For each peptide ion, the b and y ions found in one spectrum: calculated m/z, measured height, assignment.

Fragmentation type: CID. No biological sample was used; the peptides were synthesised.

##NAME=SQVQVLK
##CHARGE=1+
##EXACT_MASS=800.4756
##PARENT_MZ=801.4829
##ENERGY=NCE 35
260.197	4 <y2>
315.166	30 <b3>
359.265	31 <y3>
443.225	39 <b4>
487.324	26 <y4>
542.293	100 <b5>
586.392	44 <y5>
655.377	41 <b6>
714.451	2 <y6>

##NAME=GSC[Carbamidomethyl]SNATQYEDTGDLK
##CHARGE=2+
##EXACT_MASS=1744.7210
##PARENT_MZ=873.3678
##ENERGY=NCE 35
260.197	5 <y2>
305.091	3 <b3>
432.245	11 <y4>
506.166	4 <b5>
533.293	21 <y5>
534.746	3 <y9^2+>
577.203	11 <b6>
648.320	40 <y6>
677.810	3 <y12^2+>
678.251	7 <b7>
777.362	47 <y7>
801.341	21 <y14^2+>
806.310	23 <b8>
844.857	1 <y15^2+>
940.426	100 <y8>
969.373	13 <b9>
1068.484	47 <y9>
1098.416	12 <b10>
1169.532	89 <y10>
1213.443	19 <b11>
1240.569	41 <y11>
1314.490	5 <b12>
1354.612	23 <y12>
1371.512	1 <b13>
1441.644	20 <y13>
1486.539	20 <b14>
1599.623	8 <b15>

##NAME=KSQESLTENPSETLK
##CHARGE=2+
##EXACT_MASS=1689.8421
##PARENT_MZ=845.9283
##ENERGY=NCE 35
260.197	2 <y2>
344.193	2 <b3>
361.245	16 <y3>
387.703	2 <b7^2+>
394.711	1 <y7^2+>
459.232	1 <y8^2+>
473.235	6 <b4>
490.287	4 <y4>
509.756	5 <y9^2+>
557.772	1 <b10^2+>
560.267	9 <b5>
566.298	2 <y10^2+>
577.319	5 <y5>
601.288	2 <b11^2+>
609.814	2 <y11^2+>
665.810	5 <b12^2+>
673.352	26 <b6>
674.372	86 <y6>
716.334	13 <b13^2+>
738.365	7 <y13^2+>
772.876	11 <b14^2+>
774.399	13 <b7>
781.881	12 <y14^2+>
788.415	70 <y7>
903.442	29 <b8>
917.457	34 <y8>
1017.485	47 <b9>
1018.505	100 <y9>
1114.537	6 <b10>
1131.589	31 <y10>
1201.570	7 <b11>
1218.621	53 <y11>
1330.612	16 <b12>
1347.664	18 <y12>
1431.660	10 <b13>
1475.722	8 <y13>
1544.744	16 <b14>
1562.754	27 <y14>

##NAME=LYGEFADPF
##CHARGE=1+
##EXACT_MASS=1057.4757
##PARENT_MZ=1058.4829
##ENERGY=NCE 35
334.176	4 <b3>
378.166	2 <y3>
463.219	3 <b4>
596.271	2 <y5>
610.287	6 <b5>
681.324	9 <b6>
725.314	3 <y6>
782.336	4 <y7>
796.351	100 <b7>
893.404	6 <b8>
945.399	1 <y8>

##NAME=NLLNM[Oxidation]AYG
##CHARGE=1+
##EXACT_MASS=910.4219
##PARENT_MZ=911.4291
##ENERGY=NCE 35
341.218	3 <b3>
455.261	3 <b4>
457.175	4 <y4>
571.218	22 <y5>
602.297	18 <b5>
673.334	46 <b6>
684.302	18 <y6>
797.386	8 <y7>
836.397	100 <b7>

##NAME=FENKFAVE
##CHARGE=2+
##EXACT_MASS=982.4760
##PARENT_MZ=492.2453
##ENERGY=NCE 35
148.060	22 <y1>
247.129	20 <y2>
277.118	34 <b2>
318.166	5 <y3>
369.184	3 <b6^2+>
391.161	4 <b3>
418.711	18 <y7^2+>
465.234	9 <y4>
519.256	5 <b4>
593.329	6 <y5>
666.325	5 <b5>
707.372	79 <y6>
737.362	40 <b6>
836.415	3 <y7>
836.430	100 <b7>

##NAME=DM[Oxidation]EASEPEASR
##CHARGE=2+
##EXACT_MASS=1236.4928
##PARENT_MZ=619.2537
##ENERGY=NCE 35
262.151	7 <y2>
263.070	18 <b2>
333.188	6 <y3>
392.112	14 <b3>
462.231	3 <y4>
463.149	33 <b4>
550.181	12 <b5>
559.283	100 <y5>
561.740	8 <y10^2+>
679.224	28 <b6>
688.326	27 <y6>
775.358	59 <y7>
776.277	22 <b7>
846.395	29 <y8>
905.319	2 <b8>
975.438	32 <y9>
976.356	19 <b9>
1063.388	3 <b10>

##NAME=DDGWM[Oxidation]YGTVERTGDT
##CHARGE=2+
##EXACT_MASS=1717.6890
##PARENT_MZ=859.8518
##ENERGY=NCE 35
393.162	5 <y4>
474.162	6 <b4>
549.263	28 <y5>
549.757	10 <y10^2+>
621.197	17 <b5>
623.274	2 <y11^2+>
663.775	2 <b11^2+>
678.305	42 <y6>
714.298	10 <b12^2+>
716.314	13 <y12^2+>
742.809	8 <b13^2+>
744.825	20 <y13^2+>
777.374	28 <y7>
784.261	19 <b6>
800.323	100 <b14^2+>
802.338	5 <y14^2+>
841.282	17 <b7>
878.421	12 <y8>
935.443	43 <y9>
942.330	8 <b8>
1041.398	12 <b9>
1098.506	42 <y10>
1170.441	9 <b10>
1245.542	20 <y11>
1326.542	16 <b11>
1427.590	4 <b12>
1484.611	2 <b13>

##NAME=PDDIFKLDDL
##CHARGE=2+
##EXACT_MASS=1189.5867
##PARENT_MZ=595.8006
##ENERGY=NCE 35
213.087	10 <b2>
247.129	10 <y2>
328.114	37 <b3>
358.684	1 <b6^2+>
362.156	5 <y3>
375.705	2 <y6^2+>
415.226	3 <b7^2+>
432.247	3 <y7^2+>
441.198	29 <b4>
472.740	28 <b8^2+>
475.240	15 <y4>
489.761	5 <y8^2+>
530.253	68 <b9^2+>
547.274	11 <y9^2+>
588.266	25 <b5>
603.335	20 <y5>
716.361	19 <b6>
750.403	100 <y6>
829.445	62 <b7>
863.487	20 <y7>
944.472	21 <b8>
978.514	37 <y8>
1059.499	9 <b9>
1093.541	14 <y9>

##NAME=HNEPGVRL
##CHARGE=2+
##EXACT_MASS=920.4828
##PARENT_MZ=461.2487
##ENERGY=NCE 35
252.109	39 <b2>
271.176	4 <y5^2+>
288.203	4 <y2>
317.651	4 <b6^2+>
381.152	28 <b3>
387.271	7 <y3>
395.701	33 <b7^2+>
444.293	6 <y4>
535.226	1 <b5>
541.346	100 <y5>
634.294	4 <b6>
670.388	51 <y6>
784.431	63 <y7>

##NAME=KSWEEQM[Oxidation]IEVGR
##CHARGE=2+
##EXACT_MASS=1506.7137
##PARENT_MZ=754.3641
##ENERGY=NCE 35
216.134	3 <b2>
232.140	20 <y2>
331.209	63 <y3>
360.689	2 <y6^2+>
402.214	5 <b3>
424.718	2 <y7^2+>
460.251	66 <y4>
468.200	5 <b7^2+>
489.240	2 <y8^2+>
531.256	17 <b4>
573.336	38 <y5>
589.263	5 <b9^2+>
638.798	9 <b10^2+>
646.801	23 <y10^2+>
660.299	29 <b5>
667.308	3 <b11^2+>
690.317	37 <y11^2+>
720.371	40 <y6>
788.357	12 <b6>
848.429	62 <y7>
935.393	8 <b7>
977.472	100 <y8>
1048.477	23 <b8>
1106.515	66 <y9>
1177.519	45 <b9>
1276.588	31 <b10>
1292.594	51 <y10>
1333.609	6 <b11>
1379.626	77 <y11>